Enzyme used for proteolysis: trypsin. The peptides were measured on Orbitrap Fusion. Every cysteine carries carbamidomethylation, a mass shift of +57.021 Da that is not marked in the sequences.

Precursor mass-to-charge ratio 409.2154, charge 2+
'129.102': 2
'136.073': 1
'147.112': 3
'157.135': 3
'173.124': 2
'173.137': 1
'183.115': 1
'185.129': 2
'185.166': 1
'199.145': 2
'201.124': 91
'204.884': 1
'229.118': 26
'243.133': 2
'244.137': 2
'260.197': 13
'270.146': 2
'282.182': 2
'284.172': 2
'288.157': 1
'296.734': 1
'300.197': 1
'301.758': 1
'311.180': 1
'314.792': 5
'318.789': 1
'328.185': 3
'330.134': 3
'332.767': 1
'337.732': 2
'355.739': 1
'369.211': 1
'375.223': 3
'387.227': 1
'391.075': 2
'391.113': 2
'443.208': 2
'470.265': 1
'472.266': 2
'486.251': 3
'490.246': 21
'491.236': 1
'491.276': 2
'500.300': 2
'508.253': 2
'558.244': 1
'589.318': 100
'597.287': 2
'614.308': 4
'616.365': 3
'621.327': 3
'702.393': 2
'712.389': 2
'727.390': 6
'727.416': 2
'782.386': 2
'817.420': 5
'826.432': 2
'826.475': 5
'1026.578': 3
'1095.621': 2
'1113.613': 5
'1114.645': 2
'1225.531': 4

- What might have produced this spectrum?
  DLVDDIK
Chance of being right: 0.99
Other candidates: none

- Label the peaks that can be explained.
  129.102: y1-H2O; 147.112: y1; 201.124: a2; 229.118: b2; 260.197: y2; 300.197: a3; 328.185: b3; 375.223: y3; 443.208: b4; 490.246: y4; 558.244: b5; 589.318: y5; 702.393: y6

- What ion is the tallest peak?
  The peak at m/z 589.318 is y5: the last 5 residues (VDDIK), charge 1+.

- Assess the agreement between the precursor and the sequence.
  Expected m/z 409.2187; deviation -8.1 ppm.

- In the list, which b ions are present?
  b2, b3, b4 and b5.